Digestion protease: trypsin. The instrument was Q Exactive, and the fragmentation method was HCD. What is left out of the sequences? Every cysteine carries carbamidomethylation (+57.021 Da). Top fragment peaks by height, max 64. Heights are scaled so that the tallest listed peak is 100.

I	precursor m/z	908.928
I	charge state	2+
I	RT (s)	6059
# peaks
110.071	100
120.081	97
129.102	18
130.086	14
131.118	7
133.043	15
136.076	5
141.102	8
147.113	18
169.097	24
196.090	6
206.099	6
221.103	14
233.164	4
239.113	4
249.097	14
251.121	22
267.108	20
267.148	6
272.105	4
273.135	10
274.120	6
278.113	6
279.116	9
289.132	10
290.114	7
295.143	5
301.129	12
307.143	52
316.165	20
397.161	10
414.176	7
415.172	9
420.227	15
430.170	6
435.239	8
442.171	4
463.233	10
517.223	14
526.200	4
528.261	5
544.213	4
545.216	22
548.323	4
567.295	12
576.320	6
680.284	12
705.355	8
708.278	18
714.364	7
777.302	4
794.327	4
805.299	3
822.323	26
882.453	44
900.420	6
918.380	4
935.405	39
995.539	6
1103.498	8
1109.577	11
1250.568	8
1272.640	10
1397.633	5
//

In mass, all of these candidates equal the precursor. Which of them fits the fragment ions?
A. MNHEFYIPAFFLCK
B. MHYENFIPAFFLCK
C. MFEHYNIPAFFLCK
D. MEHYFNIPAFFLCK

Final answer: C, MFEHYNIPAFFLCK.

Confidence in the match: firm, 99%
Ion assignments:
147.113	y1
307.143	y2
420.227	y3
567.295	y4
714.364	y5
882.453	y7
995.539	y8
1109.577	y9
1272.640	y10
705.355	y11 2+
279.116	b2
545.216	b4
708.278	b5
822.323	b6
935.405	b7
1103.498	b9
1250.568	b10
1397.633	b11
129.102	y1-H2O
130.086	y1-NH3
289.132	y2-H2O
290.114	y2-NH3
805.299	b6-NH3
918.380	b7-NH3
251.121	a2
517.223	a4
680.284	a5
794.327	a6
900.420	precursor-NH3 2+
141.102	internal-PA-CO
169.097	internal-PA
239.113	internal-EH-CO
249.097	internal-EH-H2O
267.108	internal-EH
267.148	internal-FF-CO
273.135	internal-HY-CO
274.120	internal-LC
278.113	internal-YN
295.143	internal-FF
301.129	internal-HY
316.165	internal-PAF
414.176	internal-FEH
415.172	internal-HYN
430.170	internal-EHY
463.233	internal-PAFF
544.213	internal-EHYN
576.320	internal-PAFFL
110.071	Imm-H
120.081	Imm-F
133.043	Imm-C(cam)
136.076	Imm-Y